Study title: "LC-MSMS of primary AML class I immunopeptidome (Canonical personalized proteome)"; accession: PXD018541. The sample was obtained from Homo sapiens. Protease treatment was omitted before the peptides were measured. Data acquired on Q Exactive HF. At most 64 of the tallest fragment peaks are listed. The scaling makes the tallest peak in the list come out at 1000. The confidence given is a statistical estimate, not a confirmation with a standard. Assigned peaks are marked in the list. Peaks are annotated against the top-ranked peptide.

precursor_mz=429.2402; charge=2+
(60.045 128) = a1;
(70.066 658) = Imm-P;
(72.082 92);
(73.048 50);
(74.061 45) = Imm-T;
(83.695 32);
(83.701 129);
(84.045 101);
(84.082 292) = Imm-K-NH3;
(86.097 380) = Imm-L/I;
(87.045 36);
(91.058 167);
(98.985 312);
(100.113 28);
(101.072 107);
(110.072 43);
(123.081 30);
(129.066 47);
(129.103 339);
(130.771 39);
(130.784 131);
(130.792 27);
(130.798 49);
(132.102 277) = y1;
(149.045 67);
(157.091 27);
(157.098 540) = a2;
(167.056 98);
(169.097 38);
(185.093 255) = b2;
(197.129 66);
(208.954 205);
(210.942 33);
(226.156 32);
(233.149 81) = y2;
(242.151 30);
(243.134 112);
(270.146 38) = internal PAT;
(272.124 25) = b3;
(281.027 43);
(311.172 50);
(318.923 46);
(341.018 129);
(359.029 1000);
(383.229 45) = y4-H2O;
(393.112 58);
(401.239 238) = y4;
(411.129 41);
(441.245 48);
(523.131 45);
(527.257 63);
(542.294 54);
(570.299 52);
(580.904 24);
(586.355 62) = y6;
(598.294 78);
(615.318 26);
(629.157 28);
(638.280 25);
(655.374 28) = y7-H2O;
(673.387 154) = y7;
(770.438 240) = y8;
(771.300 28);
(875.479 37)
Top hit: SPSGKPATL
Confidence: secure
Other possibilities: none found
Modifications: none
Mass error: +0.5 ppm
Backbone bonds with an ion: 6 of 8
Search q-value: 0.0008
Organism: Homo sapiens
Observed mass: 856.466 Da